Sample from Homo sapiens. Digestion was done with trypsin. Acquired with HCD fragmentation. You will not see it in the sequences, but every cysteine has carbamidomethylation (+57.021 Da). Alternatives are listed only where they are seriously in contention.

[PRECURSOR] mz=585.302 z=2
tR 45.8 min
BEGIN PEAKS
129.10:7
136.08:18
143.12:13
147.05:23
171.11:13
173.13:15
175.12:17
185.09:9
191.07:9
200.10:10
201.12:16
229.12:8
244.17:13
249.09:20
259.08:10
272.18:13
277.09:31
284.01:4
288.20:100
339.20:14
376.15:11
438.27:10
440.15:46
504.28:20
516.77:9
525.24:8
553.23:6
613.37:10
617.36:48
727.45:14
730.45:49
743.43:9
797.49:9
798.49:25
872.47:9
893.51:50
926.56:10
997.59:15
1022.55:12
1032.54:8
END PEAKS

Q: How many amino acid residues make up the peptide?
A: It has 9 residues.

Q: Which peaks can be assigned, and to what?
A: y1 +R at 175.12, y2 +I at 288.20, y4 +TD at 504.28, y5 +L at 617.36, y6 +I at 730.45, y7 +Y at 893.51, y8 +E at 1022.55, b2 +M[Oxidation]E at 277.09, b3 +Y at 440.15, b4 +I at 553.23, b2-H2O at 259.08, b3-CH4SO at 376.15, a2 at 249.09, a4 at 525.24, internal DI-CO at 201.12, internal DI at 229.12, immonium Y at 136.08

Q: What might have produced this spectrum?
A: M[Oxidation]EYILTDIR
Confidence in the match: 99%

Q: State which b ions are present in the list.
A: b2, b3 and b4.

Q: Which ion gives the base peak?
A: That peak, m/z 288.20, is y2: the last 2 residues (IR), charge 1+.

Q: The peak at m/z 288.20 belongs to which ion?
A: m/z 288.20 corresponds to y2, i.e. the last 2 residues (IR), charge 1+.